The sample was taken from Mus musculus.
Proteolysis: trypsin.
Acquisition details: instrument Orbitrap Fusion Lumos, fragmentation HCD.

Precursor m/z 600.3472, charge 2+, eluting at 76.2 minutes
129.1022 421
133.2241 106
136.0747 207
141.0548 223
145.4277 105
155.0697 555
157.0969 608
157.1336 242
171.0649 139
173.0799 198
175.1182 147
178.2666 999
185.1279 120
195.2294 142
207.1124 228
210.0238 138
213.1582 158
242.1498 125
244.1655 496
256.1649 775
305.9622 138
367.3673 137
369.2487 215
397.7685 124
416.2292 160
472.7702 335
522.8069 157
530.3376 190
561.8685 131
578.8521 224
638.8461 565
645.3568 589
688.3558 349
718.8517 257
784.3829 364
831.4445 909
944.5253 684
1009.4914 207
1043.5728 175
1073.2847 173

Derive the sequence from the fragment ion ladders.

The 2+ precursor ion, m/z 600.3472, has neutral mass 1198.680 Da.

y ladder (C-terminus first), start = water + proton (19.018):
y1 175.1182: +156.1004 = R
y ion 530.3376: +355.2194 = residues not identified by this step
y ion 645.3568: +115.0192 = D
y ion 831.4445: +186.0877 = W
y ion 944.5253: +113.0808 = L/I
Subtracting the last y ion from MH+: 255.16 = tentatively R + V, order unknown

b ladder, read from the N-terminal end, beginning with a proton (1.007):
b ion 157.0969: +156.0896 = tentatively R, or G + V, order unknown
b ion 256.1649: +99.0680 = V
b ion 369.2487: +113.0838 = L/I

The steps fix {156.0896}VLWD{355.2194}R, where a mass stands for residues that they leave open. I and L are not distinguished.

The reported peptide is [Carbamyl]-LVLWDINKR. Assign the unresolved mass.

- [Carbamyl]-L: calculated 156.090, observed 156.0896
- INK: calculated 355.222, observed 355.2194
Total: 1198.682 Da calculated, 1198.680 Da from the precursor.

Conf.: 85%
Matched peaks:
a1 129.1022
b1 157.0969
y1 175.1182
internal-VL 213.1582
b2 256.1649
b3 369.2487
y6++ 416.2292
y7++ 472.7702
y4 530.3376
y5 645.3568
y6 831.4445
y7 944.5253